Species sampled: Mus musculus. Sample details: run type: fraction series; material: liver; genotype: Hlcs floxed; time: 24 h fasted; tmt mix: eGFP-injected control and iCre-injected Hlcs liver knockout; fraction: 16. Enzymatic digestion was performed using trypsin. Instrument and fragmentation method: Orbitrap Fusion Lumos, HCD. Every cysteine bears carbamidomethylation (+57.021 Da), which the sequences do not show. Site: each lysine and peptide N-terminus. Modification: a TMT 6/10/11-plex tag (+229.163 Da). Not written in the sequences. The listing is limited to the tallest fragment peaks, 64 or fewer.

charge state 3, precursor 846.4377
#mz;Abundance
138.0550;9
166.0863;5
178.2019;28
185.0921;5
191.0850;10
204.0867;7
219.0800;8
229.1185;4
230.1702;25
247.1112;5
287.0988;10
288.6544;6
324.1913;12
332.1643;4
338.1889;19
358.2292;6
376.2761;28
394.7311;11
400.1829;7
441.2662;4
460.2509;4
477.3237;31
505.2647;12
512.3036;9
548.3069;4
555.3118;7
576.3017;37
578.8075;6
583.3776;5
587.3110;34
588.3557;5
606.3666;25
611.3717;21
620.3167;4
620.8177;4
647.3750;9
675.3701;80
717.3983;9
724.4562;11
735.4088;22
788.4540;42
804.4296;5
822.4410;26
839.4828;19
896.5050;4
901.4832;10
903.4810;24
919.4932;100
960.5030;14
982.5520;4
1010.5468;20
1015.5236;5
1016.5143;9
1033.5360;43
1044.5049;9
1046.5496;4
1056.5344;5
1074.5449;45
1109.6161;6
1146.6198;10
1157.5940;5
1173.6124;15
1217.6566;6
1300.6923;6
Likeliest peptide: GAM(+15.99)AVIDGNVM(+15.99)AINPSEETK
Confidence: 99%
Modified residues: oxidation on M3 and oxidation on M11
Molecular formula: C101[13C]8H183N25[15N]2O37S2
Calculated monoisotopic mass: 2536.2919 Da
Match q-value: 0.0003
Taxon: Mus musculus
Observed mass: 2536.291 Da
Peak assignments: 185.0921 = int. PS, 191.0850 = int. AM(+15.99)-CO, 219.0800 = int. AM(+15.99), 229.1185 = int. ID, 230.1702 = cleaved tag, 247.1112 = int. VM(+15.99), 287.0988 = int. DGN, 332.1643 = int. M(+15.99)AI, 358.2292 = b2, 376.2761 = y1, 400.1829 = int. IDGN, 441.2662 = b3-CH4SO, 460.2509 = y6^2+, 477.3237 = y2, 505.2647 = b3, 512.3036 = b4-CH4SO, 548.3069 = a4, 576.3017 = b4, 588.3557 = y3-H2O, 606.3666 = y3, 611.3717 = b5-CH4SO, 647.3750 = a5, 675.3701 = b5, 717.3983 = y4-H2O, 724.4562 = b6-CH4SO, 735.4088 = y4, 788.4540 = b6, 804.4296 = y5-H2O, 822.4410 = y5, 839.4828 = b7-CH4SO, 896.5050 = b8-CH4SO, 901.4832 = y6-H2O, 903.4810 = b7, 919.4932 = y6, 960.5030 = b8, 1010.5468 = b9-CH4SO, 1015.5236 = y7-H2O, 1016.5143 = y7-NH3, 1033.5360 = y7, 1046.5496 = a9, 1056.5344 = b9-H2O, 1074.5449 = b9, 1109.6161 = b10-CH4SO, 1146.6198 = y8, 1173.6124 = b10, 1217.6566 = y9, 1300.6923 = y10-CH4SO